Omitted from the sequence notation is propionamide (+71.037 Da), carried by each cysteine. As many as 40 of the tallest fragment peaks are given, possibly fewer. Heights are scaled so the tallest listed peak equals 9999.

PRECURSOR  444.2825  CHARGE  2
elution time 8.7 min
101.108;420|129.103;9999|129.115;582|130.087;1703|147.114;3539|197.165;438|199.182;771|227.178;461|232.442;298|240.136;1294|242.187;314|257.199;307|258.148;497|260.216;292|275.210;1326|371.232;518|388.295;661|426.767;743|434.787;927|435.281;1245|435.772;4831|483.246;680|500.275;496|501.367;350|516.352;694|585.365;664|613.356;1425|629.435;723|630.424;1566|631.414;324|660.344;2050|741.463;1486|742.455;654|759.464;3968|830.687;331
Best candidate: KEELLKK
Confidence: 99%
Mods: none
Monoisotopic mass: 886.5488 Da
Precursor mass error: +1.9 ppm
Share of listed intensity explained: 82%
Cleavages seen: 5 of 6
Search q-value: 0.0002
Protein match: Pyruvate, phosphate dikinase (SAMN02745219_00017, A0A1M6A5N3)
Residues: 651-657
Residues whose order the peaks leave open: E3-L4
Fragment matches:
* 101.108 = a1
* 129.103 = y1-H2O
* 130.087 = y1-NH3
* 147.114 = y1
* 199.182 = internal-LL-CO
* 227.178 = internal-LL
* 240.136 = b2-H2O
* 242.187 = internal-LK
* 257.199 = y2-H2O
* 258.148 = b2
* 275.210 = y2
* 371.232 = b6++
* 388.295 = y3
* 435.281 = p-H2O++
* 435.772 = p-NH3++
* 483.246 = b4-NH3
* 500.275 = b4
* 585.365 = a5
* 613.356 = b5
* 630.424 = y5
* 741.463 = b6
* 759.464 = y6

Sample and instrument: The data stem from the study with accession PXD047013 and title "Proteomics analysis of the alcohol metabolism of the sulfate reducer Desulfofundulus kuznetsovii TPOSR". Species: Desulfofundulus sp. TPOSR. Experimental condition: strain: TPOSR (DSM 110707); genome: GCF_011393055.1; material: cells; treatment: lactate (20 mM) as electron donor; time: mid-exponential phase. Digestion was done with trypsin. The instrument was Orbitrap Exploris 480, and the fragmentation method was HCD.